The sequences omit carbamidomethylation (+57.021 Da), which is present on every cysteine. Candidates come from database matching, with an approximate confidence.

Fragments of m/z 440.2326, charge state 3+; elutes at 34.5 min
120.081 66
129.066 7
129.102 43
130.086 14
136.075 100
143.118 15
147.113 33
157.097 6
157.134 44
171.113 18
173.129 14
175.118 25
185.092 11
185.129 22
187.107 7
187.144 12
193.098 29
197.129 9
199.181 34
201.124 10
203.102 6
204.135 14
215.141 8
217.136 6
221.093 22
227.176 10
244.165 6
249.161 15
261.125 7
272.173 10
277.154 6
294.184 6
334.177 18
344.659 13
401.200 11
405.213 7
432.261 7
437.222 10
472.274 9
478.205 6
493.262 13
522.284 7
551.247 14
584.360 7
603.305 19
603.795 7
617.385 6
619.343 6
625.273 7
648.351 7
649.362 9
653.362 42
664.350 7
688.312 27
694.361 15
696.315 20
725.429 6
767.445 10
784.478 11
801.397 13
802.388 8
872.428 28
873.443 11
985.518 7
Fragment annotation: 147.11 y1, 204.14 y2, 551.25 y5, 688.31 y6, 344.66 y6(2+), 801.40 y7, 401.20 y7(2+), 872.43 y8, 985.52 y9, 493.26 y9(2+), 603.31 y11(2+), 171.11 b2, 334.18 b3, 129.10 y1-18, 130.09 y1-17, 187.11 y2-17, 143.12 a2, 405.21 GYLA internal, 136.08 Y immonium
Interpretation: LGYLALHSEMGK
Confidence: 99%
Modified residues: none
Share of listed intensity explained: 41%
Bond coverage: 9 of 11
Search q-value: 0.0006
Observed mass: 1317.676 Da

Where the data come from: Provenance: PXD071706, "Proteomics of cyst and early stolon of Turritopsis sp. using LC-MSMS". Digestion protease: trypsin. Instrument used: LTQ Orbitrap. Fragmentation used: HCD.